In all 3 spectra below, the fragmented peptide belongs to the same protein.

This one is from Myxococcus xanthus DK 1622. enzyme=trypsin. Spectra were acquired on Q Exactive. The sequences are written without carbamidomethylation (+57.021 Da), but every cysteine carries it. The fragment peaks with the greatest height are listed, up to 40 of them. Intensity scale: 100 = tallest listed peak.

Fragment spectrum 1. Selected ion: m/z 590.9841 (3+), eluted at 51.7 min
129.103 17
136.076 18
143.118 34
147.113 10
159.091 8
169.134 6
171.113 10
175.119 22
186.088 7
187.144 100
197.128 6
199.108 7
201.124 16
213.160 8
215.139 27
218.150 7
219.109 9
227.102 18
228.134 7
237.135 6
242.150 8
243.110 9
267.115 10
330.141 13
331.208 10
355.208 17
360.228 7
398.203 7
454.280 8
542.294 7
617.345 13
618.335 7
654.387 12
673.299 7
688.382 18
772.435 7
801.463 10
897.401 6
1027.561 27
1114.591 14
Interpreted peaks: y1-H2O at 129.103 | imm Y at 136.076 | y1 at 147.113 | int. GQ at 186.088 | a2 at 187.144 | b2-H2O at 197.128 | int. PE-CO at 199.108 | y2-NH3 at 201.124 | b2 at 215.139 | y2 at 218.150 | int. PE at 227.102 | int. VH at 237.135 | int. QL at 242.150 | int. GGQ at 243.110 | int. SGGQ at 330.141 | y3 at 355.208 | b5-H2O at 398.203 | y4 at 454.280 | y5 at 617.345 | y6 at 688.382 | y7 at 801.463 | y9 at 1027.561 | y10 at 1114.591
First choice: TLSGGQLSPEIAYVHAK
Estimated confidence: 99%

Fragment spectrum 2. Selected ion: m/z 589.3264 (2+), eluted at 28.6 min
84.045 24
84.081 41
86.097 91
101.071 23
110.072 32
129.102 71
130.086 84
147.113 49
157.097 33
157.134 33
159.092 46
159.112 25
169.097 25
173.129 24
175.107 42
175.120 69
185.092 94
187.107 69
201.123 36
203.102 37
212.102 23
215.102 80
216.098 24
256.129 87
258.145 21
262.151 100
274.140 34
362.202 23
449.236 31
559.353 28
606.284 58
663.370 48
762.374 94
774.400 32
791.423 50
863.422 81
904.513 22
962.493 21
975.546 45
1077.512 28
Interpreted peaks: imm Q-NH3 at 84.045 | imm K-NH3 at 84.081 | imm L/I at 86.097 | imm Q at 101.071 | y1-H2O at 129.102 | y1-NH3 at 130.086 | y1 at 147.113 | int. LS-CO at 173.129 | a2 at 175.107 | b2-H2O at 185.092 | int. LS at 201.123 | b2 at 203.102 | int. SQ at 216.098 | b3-H2O at 256.129 | y2-NH3 at 258.145 | b3 at 274.140 | y3 at 362.202 | y4 at 449.236 | y6 at 663.370 | y7-NH3 at 774.400 | y7 at 791.423 | y8 at 904.513 | y9 at 975.546
First choice: TTAIQTLSSQK
Estimated confidence: 99%

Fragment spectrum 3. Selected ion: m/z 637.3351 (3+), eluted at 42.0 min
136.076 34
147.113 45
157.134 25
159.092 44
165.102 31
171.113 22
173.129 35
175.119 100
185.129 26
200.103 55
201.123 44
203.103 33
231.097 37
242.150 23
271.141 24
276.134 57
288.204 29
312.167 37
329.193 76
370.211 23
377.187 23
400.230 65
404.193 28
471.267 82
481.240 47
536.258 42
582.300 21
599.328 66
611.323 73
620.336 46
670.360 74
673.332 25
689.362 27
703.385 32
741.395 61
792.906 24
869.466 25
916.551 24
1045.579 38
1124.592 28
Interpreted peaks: int. LA-CO at 157.134 | y3 2+ at 165.102 | y1 at 175.119 | int. LA at 185.129 | int. AQ at 200.103 | int. QL at 242.150 | int. AQA at 271.141 | b2 at 276.134 | y3-NH3 at 312.167 | y3 at 329.193 | int. QQL at 370.211 | y4 at 400.230 | b3 at 404.193 | y5 at 471.267 | int. PPSAQ at 481.240 | y6-NH3 at 582.300 | y6 at 599.328 | y13 2+ at 611.323 | y7 at 670.360 | b6 at 689.362 | y8 at 741.395 | y9 at 869.466 | y12 at 1124.592
First choice: FQQLATPPSAQAAQAAPGR
Estimated confidence: 99%

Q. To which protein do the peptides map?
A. Tetratricopeptide repeat protein (MXAN_1923, Q1DB06).

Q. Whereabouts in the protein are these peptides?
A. TLSGGQLSPEIAYVHAK (179-195), FQQLATPPSAQAAQAAPGR (252-270), TTAIQTLSSQK (779-789).

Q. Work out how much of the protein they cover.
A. 47 of its 809 residues (6%).